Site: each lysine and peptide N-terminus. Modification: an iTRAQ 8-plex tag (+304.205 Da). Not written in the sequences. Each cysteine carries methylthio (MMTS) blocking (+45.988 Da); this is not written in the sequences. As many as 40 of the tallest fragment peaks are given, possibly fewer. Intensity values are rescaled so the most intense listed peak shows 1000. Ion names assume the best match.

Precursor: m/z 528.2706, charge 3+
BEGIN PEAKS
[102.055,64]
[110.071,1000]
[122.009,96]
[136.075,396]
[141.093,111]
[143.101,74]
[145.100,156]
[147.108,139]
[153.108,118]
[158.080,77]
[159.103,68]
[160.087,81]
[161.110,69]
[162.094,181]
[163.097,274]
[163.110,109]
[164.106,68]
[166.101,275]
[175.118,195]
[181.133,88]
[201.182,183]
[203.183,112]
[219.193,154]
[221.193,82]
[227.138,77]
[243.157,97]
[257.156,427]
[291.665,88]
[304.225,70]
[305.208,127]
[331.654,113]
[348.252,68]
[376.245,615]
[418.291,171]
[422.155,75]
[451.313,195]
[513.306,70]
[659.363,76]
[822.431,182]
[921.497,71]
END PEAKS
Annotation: y1+ (175.118), y5+ (659.363), y6+ (822.431), y7+ (921.497), b1+ (376.245), b2+ (513.306), b2++ (257.156), b3++ (331.654), a1+ (348.252), int. YEE (422.155), E immonium (102.055), H immonium (110.071), Y immonium (136.075), intact tag (305.208)
Plausible peptides:
* AHCVYEEILR (99%)
Modifications: only the fixed ones
Calculated mass: 1581.7950 Da
Mass error: -3.2 ppm
Intensity explained: 52%
Cleavages seen: 6 of 9
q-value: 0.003
Protein match: Transmembrane protease serine 9 (Tmprss9, A0A0V0Y9R9)
Observed mass: 1581.790 Da

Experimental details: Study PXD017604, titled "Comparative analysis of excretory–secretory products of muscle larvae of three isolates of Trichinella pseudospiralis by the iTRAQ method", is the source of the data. The sample comes from Trichinella pseudospiralis. Excretory-secretory products of muscle larvae from three geographic isolates of Trichinella pseudospiralis (Russia, USA, Australia) were compared by iTRAQ-based quantitative proteomics. Each isolate was labelled with two iTRAQ channels, and all six were pooled, so every run holds all isolates. The sample: material: excretory-secretory products of muscle larvae; time: muscle larva stage; isolates mixed: USA, Australia, Russia (2 channels each). Protease for the digest: trypsin. Recorded on Q Exactive.